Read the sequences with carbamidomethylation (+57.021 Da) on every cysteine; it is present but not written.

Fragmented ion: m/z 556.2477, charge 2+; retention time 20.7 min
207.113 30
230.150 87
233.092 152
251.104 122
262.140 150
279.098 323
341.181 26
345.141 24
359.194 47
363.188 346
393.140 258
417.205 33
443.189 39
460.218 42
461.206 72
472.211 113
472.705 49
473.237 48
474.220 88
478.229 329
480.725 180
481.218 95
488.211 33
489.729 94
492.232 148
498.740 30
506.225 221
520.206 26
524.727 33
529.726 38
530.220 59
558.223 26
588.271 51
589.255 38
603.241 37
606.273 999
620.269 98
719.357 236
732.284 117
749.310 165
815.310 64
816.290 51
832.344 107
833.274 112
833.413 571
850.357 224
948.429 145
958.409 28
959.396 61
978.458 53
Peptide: YDNINETKD
Confidence: 0.99
Next best: none
Modified residues: none
Matched intensity: 74%
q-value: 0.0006
Source protein: Serine-repeat antigen protein 6 (SERA6, Q9TY96)
Protein positions: 970-978
Organism: Plasmodium falciparum
Precursor neutral mass: 1110.481 Da
Marked peaks: 262.140: y2, 363.188: y3, 492.232: y4, 606.273: y5, 719.357: y6, 417.205: y7++, 948.429: y8, 279.098: b2, 393.140: b3, 506.225: b4, 620.269: b5, 749.310: b6, 850.357: b7, 978.458: b8, 489.729: b8++, 474.220: y4-H2O, 488.211: b4-H2O, 603.241: b5-NH3, 732.284: b6-NH3, 832.344: b7-H2O, 480.725: b8-H2O++, 481.218: b8-NH3++, 251.104: a2, 478.229: a4, 230.150: internal TK, 341.181: internal ETK-H2O, 345.141: internal NET, 359.194: internal ETK, 473.237: internal NETK

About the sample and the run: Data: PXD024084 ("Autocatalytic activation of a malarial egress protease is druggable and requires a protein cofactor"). Species of origin: Plasmodium falciparum 3D7. Experimental condition: material: schizonts (in human erythrocytes); extract: anti-HA immunoprecipitate, SDS-PAGE gel band; fraction: gel band A. Cleaved with trypsin. Precursors were fragmented using CID; instrument: Orbitrap Fusion Lumos.